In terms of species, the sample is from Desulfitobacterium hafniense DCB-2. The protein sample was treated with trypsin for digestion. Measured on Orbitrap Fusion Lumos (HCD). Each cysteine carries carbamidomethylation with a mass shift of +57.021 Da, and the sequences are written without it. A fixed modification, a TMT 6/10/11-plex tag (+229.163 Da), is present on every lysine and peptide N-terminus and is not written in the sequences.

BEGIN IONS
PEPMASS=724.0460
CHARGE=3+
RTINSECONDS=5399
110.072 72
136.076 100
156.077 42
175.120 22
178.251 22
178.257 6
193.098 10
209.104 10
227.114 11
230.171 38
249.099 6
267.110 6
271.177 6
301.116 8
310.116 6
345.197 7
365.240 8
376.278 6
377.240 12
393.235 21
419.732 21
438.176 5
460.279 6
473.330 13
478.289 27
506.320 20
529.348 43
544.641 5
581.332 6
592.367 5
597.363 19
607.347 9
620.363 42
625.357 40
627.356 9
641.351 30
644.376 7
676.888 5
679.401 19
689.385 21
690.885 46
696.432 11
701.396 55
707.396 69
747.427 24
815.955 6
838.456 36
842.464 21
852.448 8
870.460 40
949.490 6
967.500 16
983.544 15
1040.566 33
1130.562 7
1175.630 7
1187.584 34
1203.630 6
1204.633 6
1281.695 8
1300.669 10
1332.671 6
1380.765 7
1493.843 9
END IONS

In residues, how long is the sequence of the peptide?
Length: 16 residues.

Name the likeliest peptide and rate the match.
YINSYLGYEHGDQLLR, probability 0.99

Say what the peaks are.
110.072 → Imm-H
136.076 → Imm-Y
175.120 → y1
230.171 → cleaved tag
249.099 → int(EH-H2O)
267.110 → int(EH)
271.177 → y2-NH3
301.116 → int(GDQ)
310.116 → int(HGD)
365.240 → a1
393.235 → b1
419.732 → y7++
438.176 → int(HGDQ)
506.320 → b2
529.348 → y4
592.367 → a3
620.363 → b3
644.376 → y5
679.401 → a4
689.385 → b4-H2O
701.396 → y6
707.396 → b4
838.456 → y7
842.464 → a5
852.448 → b5-H2O
870.460 → b5
949.490 → y8-H2O
967.500 → y8
983.544 → b6
1040.566 → b7
1130.562 → y9
1175.630 → a8
1187.584 → y10
1203.630 → b8
1204.633 → b8 isotope
1300.669 → y11
1332.671 → b9